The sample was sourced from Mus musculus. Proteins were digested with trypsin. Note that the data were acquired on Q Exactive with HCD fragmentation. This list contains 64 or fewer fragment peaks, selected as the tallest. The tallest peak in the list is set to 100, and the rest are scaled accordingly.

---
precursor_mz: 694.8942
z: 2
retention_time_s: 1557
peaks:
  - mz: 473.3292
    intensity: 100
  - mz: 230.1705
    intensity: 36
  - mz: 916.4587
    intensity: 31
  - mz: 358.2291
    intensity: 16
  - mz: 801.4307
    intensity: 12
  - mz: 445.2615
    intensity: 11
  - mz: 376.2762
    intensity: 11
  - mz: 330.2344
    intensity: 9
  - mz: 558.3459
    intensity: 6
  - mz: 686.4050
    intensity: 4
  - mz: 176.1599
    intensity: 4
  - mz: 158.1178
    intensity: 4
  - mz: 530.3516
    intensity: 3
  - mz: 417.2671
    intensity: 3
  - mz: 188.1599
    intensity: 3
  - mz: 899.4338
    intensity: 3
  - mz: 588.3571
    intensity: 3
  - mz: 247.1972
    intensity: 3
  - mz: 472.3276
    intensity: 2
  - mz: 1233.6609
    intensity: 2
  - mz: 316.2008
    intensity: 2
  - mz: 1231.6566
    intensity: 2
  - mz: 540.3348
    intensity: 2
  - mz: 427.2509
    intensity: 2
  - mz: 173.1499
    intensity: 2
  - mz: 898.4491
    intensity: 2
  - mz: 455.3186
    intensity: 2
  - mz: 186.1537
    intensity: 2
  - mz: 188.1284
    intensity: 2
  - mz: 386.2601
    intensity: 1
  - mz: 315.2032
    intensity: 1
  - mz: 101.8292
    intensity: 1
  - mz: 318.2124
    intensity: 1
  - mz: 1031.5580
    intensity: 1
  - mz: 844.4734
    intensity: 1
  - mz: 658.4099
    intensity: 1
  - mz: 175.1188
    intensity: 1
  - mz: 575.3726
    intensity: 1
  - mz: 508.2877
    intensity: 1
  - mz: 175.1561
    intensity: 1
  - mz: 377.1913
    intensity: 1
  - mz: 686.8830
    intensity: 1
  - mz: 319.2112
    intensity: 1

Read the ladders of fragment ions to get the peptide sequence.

Taking the precursor at m/z 694.8942 with its charge of 2+, we get a neutral mass of 1387.774 Da.

Here is the y series, read from the C-terminus and starting from water plus a proton (19.018):
y1 376.2762: +357.2584 = K(+229.16)
y2 473.3292: +97.0530 = P
y3 588.3571: +115.0279 = D
y(n) 1031.5580: +443.2009 = a gap that this step does not resolve
From: last y ion; to: whole peptide (MH+); difference: 357.22 = Q with the terminal +229.16

For the b series, read from the N-terminus and start from a proton (1.007):
b1 358.2291: +357.2218 = Q with the terminal +229.16
b2 445.2615: +87.0324 = S
b3 558.3459: +113.0844 = L/I
b4 686.4050: +128.0591 = Q
b5 801.4307: +115.0257 = D
b6 916.4587: +115.0280 = D
Gap from the last b ion to MH+ - H2O: 454.31 = a gap (could be K(+229.16) + P, in either order)

The sequence assigned to this spectrum is (tmt)-QSLQDDPK(tmt), and its computed mass is 1387.771 Da. Caveat: nothing in these steps tells L from I.

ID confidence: very strong, 99%
Assigned peaks: y2 at 473.3292, cleaved tag at 230.1705, b6 at 916.4587, b1 at 358.2291, b5 at 801.4307, b2 at 445.2615, y1 at 376.2762, a1 at 330.2344, b3 at 558.3459, b4 at 686.4050, a3 at 530.3516, a2 at 417.2671, b6-17 at 899.4338, y3 at 588.3571, b3-18 at 540.3348, b2-18 at 427.2509, b6-18 at 898.4491, y2-18 at 455.3186, y7 at 1031.5580, a4 at 658.4099